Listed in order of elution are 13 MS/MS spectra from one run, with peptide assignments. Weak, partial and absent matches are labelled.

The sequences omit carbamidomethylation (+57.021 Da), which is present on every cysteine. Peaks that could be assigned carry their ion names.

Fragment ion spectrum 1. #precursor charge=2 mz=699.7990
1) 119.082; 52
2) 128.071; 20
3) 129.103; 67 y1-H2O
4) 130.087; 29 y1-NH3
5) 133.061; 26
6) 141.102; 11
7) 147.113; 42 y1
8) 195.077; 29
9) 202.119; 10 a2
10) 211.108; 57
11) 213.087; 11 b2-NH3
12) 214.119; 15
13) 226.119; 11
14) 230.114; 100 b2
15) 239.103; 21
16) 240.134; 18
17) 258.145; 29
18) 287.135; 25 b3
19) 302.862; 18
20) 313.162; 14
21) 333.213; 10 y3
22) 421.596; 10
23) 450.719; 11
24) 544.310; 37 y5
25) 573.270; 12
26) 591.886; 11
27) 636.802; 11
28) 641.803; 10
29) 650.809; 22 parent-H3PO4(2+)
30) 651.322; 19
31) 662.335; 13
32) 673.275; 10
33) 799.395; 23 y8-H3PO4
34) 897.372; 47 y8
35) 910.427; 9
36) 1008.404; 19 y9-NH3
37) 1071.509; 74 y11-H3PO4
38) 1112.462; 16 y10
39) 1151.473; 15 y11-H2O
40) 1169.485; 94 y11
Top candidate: TQGSQGES[Phospho]PNSVK
Confidence: 0.99
Alternative assignments: none in contention

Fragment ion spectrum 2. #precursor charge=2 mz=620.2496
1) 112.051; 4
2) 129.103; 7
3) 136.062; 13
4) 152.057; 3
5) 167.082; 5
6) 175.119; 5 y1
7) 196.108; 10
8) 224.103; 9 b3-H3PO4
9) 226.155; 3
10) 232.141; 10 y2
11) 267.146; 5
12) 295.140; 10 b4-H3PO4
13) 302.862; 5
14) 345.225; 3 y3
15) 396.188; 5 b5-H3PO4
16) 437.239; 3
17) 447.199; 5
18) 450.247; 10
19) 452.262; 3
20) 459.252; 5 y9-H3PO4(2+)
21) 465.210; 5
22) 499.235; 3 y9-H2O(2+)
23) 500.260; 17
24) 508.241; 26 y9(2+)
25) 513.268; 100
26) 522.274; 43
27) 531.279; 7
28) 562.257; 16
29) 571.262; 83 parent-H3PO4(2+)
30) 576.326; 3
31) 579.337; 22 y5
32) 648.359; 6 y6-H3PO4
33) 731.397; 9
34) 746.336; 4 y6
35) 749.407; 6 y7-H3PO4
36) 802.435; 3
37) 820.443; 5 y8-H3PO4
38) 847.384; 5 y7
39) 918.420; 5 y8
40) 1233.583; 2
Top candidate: GS[Phospho]PATS[Phospho]PHLGR
Confidence: 0.99
Alternative assignments: none in contention

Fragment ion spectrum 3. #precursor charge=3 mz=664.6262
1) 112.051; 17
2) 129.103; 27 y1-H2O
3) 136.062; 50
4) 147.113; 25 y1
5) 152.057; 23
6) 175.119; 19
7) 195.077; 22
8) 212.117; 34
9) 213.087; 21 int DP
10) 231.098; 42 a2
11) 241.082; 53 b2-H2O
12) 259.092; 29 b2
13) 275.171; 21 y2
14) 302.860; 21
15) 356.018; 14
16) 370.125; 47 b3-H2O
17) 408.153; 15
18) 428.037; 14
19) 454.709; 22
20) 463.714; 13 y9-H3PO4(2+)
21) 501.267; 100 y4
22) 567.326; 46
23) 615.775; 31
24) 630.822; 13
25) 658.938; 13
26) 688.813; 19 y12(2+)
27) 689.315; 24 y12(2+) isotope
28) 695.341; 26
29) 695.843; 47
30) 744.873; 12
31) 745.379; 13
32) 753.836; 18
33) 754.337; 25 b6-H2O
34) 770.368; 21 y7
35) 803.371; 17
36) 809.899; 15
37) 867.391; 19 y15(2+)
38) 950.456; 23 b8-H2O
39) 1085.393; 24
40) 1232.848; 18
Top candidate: EEEVERPVSS[Phospho]PGDPEQK
Confidence: 0.75
Alternative assignments: EEEVERPVS[Phospho]SPGDPEQK (confidence 0.15)

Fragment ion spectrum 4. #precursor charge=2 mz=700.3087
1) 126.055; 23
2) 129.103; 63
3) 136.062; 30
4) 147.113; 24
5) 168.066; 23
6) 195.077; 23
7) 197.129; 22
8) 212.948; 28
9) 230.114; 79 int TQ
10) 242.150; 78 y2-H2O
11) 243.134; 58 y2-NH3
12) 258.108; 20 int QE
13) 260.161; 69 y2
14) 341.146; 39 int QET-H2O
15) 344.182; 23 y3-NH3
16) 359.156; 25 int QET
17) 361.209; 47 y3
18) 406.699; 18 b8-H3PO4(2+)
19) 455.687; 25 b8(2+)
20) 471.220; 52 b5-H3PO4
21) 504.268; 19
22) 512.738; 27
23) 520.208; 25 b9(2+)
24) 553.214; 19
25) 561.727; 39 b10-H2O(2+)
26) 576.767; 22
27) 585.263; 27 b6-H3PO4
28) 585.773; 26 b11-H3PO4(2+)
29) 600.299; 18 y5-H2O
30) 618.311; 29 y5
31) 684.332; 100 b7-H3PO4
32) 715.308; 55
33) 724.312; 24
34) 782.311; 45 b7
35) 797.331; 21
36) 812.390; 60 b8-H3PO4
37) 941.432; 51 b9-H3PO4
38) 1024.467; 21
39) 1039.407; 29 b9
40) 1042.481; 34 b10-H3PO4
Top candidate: S[Phospho]GSKENVQETQI
Confidence: 0.55
Alternative assignments: SGS[Phospho]KENVQETQI (confidence 0.45)

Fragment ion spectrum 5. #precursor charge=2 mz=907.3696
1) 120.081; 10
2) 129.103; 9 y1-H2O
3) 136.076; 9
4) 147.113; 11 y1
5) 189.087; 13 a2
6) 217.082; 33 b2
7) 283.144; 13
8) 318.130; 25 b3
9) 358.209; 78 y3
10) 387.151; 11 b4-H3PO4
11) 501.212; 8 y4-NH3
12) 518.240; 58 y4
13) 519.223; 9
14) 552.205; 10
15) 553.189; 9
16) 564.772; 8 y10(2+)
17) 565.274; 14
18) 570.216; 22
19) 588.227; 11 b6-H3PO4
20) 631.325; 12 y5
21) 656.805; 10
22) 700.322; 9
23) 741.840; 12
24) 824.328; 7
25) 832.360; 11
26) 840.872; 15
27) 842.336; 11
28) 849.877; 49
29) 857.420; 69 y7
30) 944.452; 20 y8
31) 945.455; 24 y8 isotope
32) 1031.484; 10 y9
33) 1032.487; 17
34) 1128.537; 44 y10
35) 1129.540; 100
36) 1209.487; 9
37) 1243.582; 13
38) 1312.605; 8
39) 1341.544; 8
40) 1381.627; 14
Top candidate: SETS[Phospho]SNPSSPEICPNK
Confidence: 0.60
Alternative assignments: SETSS[Phospho]NPSSPEICPNK (confidence 0.40)

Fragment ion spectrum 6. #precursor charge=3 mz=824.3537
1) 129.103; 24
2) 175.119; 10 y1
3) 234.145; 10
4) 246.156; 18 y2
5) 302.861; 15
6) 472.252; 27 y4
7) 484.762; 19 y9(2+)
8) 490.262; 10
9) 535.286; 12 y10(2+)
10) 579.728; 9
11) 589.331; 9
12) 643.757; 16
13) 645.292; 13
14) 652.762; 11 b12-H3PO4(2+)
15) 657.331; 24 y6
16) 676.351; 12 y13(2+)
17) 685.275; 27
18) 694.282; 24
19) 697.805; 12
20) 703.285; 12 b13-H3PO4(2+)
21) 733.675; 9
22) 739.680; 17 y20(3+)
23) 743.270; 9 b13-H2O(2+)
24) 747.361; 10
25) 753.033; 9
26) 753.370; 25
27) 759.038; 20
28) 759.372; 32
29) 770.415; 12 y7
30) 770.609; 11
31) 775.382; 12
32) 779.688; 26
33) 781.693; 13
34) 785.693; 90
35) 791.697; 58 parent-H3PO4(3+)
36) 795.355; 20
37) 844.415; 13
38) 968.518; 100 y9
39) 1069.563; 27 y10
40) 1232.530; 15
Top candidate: SS[Phospho]PVNNHHS[Phospho]PGQTPTLGQPEAR
Confidence: 0.60
Alternative assignments: S[Phospho]SPVNNHHS[Phospho]PGQTPTLGQPEAR (confidence 0.15); S[Phospho]S[Phospho]PVNNHHSPGQTPTLGQPEAR (confidence 0.10)

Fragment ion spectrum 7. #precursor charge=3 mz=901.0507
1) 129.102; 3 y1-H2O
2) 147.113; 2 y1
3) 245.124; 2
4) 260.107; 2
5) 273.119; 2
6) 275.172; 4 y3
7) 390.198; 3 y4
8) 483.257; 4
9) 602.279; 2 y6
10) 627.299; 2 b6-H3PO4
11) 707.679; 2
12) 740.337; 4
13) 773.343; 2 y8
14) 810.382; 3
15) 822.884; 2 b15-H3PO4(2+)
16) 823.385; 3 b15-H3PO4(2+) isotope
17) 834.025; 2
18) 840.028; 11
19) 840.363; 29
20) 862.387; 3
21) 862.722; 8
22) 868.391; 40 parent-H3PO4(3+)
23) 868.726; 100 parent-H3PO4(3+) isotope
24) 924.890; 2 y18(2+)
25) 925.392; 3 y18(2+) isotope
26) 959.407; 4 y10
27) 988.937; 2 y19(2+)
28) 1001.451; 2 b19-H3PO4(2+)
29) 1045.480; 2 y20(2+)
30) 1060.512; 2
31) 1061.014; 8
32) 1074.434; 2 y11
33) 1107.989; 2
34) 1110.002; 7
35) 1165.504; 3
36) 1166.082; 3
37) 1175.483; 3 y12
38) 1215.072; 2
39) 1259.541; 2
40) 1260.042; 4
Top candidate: LS[Phospho]TDDLKTEEEGKTDGEGNPDDGAK
Confidence: 0.60
Alternative assignments: LST[Phospho]DDLKTEEEGKTDGEGNPDDGAK (confidence 0.30)

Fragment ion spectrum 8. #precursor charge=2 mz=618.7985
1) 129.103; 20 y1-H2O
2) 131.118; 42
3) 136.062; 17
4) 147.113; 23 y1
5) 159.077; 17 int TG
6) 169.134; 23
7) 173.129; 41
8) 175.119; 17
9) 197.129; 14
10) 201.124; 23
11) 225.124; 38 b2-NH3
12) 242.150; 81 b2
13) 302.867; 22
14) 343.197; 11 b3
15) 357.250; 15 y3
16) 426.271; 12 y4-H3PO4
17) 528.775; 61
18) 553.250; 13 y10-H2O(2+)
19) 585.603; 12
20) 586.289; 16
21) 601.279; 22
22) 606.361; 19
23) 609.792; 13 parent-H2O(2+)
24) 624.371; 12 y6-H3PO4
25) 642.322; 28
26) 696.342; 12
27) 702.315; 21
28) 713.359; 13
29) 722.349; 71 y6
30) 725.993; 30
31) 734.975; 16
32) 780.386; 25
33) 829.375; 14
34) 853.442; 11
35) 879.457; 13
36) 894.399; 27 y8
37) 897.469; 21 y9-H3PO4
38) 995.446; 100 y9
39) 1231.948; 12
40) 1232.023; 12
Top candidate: LQTGDPTS[Phospho]PIK
Confidence: 0.98
Alternative assignments: none in contention

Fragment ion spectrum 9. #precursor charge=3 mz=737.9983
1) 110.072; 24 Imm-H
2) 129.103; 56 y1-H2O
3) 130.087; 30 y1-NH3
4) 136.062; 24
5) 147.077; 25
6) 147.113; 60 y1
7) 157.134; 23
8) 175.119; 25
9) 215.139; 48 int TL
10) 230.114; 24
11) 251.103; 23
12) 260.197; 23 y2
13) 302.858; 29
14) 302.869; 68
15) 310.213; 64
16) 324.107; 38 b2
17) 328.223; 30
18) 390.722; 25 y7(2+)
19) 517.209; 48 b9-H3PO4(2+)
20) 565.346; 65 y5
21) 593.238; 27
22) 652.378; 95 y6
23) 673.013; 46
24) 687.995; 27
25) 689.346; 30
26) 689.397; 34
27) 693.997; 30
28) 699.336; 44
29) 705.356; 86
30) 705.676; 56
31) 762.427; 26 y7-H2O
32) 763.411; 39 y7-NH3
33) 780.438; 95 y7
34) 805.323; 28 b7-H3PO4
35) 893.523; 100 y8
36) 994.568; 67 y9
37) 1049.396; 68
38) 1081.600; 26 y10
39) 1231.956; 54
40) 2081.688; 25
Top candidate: S[Phospho]RPSS[Phospho]DLNNSTLQSPAHLK
Confidence: 0.60
Alternative assignments: S[Phospho]RPS[Phospho]SDLNNSTLQSPAHLK (confidence 0.25); SRPS[Phospho]S[Phospho]DLNNSTLQSPAHLK (confidence 0.10)

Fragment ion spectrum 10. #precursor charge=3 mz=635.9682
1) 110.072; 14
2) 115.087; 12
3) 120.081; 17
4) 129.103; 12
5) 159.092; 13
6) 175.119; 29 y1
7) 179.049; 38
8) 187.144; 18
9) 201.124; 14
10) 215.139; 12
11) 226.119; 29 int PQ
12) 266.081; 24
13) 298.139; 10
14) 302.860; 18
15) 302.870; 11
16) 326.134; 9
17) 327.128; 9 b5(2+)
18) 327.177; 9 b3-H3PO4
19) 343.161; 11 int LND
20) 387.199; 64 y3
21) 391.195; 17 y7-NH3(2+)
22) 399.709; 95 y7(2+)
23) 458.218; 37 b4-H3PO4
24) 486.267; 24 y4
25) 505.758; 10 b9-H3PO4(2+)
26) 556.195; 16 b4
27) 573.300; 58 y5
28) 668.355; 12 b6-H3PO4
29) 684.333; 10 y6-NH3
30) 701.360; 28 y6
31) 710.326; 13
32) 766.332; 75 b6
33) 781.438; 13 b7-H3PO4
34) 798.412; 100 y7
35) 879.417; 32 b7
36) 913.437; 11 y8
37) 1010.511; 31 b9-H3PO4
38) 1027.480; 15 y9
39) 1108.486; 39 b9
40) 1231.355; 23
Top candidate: RTS[Phospho]MPLLNDPQSVPDR
Confidence: 0.60
Alternative assignments: RT[Phospho]SMPLLNDPQSVPDR (confidence 0.35)

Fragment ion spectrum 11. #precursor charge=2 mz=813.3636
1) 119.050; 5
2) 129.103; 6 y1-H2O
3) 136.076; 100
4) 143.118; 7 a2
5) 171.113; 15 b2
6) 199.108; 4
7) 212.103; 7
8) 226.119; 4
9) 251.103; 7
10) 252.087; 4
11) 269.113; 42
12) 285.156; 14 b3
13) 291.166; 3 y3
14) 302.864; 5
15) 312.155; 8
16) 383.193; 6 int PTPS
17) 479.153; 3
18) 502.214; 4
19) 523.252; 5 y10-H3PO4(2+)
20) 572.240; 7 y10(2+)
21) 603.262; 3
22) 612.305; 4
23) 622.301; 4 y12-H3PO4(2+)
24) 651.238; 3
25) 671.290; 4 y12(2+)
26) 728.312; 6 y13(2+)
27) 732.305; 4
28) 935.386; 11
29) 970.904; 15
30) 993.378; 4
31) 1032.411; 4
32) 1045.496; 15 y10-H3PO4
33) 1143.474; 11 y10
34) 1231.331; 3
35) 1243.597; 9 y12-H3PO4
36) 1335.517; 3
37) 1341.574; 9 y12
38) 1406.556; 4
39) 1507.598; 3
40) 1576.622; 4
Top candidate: AVNPTPSSWS[Phospho]LDSGK
Confidence: 0.35
Alternative assignments: AVNPTPSS[Phospho]WSLDSGK (confidence 0.25); AVNPTPS[Phospho]SWSLDSGK (confidence 0.20)

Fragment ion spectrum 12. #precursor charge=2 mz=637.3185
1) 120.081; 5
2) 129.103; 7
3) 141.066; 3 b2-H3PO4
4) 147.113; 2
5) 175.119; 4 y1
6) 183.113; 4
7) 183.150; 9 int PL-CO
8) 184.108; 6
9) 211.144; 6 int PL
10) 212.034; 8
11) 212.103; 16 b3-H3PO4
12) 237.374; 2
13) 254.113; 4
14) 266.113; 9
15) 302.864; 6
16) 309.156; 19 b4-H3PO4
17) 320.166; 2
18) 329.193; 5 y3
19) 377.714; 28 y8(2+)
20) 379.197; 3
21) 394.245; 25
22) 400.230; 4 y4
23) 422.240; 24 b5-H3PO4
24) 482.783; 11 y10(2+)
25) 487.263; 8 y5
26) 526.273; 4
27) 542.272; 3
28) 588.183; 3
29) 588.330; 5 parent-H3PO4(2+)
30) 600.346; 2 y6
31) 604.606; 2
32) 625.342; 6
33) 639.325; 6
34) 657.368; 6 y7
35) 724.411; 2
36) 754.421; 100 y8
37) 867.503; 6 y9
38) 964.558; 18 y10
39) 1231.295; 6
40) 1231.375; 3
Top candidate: AS[Phospho]APLPGLSAPGR
Confidence: 0.99
Alternative assignments: none in contention

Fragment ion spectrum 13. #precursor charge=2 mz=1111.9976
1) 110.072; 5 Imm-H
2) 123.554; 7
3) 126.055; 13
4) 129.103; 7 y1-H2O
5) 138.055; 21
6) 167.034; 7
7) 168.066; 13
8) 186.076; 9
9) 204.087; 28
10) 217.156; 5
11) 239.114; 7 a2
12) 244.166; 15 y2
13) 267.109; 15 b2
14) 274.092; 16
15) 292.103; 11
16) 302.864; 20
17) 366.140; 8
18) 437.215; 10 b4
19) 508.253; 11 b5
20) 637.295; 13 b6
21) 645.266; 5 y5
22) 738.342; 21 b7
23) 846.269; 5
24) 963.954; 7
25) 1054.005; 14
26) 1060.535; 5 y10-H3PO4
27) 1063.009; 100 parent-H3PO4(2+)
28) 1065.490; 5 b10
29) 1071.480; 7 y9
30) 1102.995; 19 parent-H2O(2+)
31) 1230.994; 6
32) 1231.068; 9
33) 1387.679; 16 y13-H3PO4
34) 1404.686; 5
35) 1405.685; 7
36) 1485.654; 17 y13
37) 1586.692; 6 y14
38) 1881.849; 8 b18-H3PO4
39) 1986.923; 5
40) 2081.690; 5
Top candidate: HEGLAETPETSPESLSFS[Phospho]PK
Confidence: 0.75
Alternative assignments: HEGLAETPETSPESLS[Phospho]FSPK (confidence 0.15)

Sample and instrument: The biological source of the sample is Homo sapiens. Recorded for this sample: material: brain tissue, entorhinal cortex; clinical group: Alzheimer's disease (Braak stage III-IV); extract: Fe(III)-IMAC phosphopeptide enrichment. The proteins were cleaved with trypsin. Acquisition: HCD on Q Exactive HF.